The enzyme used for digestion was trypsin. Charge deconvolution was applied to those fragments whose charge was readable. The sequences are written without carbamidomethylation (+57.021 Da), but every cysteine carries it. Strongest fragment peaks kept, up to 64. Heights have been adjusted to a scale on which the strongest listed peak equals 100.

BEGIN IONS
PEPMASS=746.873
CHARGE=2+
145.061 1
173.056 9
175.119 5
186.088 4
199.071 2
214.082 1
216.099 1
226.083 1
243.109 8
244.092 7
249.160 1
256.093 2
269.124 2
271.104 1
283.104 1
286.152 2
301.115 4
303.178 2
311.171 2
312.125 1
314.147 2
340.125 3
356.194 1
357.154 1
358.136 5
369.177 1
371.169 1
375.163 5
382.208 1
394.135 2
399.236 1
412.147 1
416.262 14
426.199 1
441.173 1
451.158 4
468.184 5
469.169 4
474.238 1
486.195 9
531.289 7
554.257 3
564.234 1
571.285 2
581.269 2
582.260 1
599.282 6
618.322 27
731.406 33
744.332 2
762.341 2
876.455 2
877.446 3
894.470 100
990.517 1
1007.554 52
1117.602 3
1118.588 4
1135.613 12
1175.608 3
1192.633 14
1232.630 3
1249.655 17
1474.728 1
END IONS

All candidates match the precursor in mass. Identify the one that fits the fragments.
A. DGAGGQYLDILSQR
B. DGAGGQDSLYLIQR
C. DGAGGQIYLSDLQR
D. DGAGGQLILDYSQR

C - DGAGGQIYLSDLQR. Matched b and y fragment ions: 13 for A, 12 for B, 18 for C and 13 for D.

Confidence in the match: very high, 99%
Labelled peaks:
175.119	y1
303.178	y2
416.262	y3
531.289	y4
618.322	y5
731.406	y6
894.470	y7
1007.554	y8
1135.613	y9
1192.633	y10
1249.655	y11
173.056	b2
244.092	b3
301.115	b4
358.136	b5
486.195	b6
599.282	b7
762.341	b8
286.152	y2-17
399.236	y3-17
876.455	y7-18
877.446	y7-17
1117.602	y9-18
1118.588	y9-17
1175.608	y10-17
1232.630	y11-17
226.083	b3-18
283.104	b4-18
340.125	b5-18
468.184	b6-18
469.169	b6-17
581.269	b7-18
744.332	b8-18
145.061	a2
216.099	a3
571.285	a7
186.088	int(GQ)
243.109	int(GGQ)
314.147	int(AGGQ)
356.194	int(GGQI)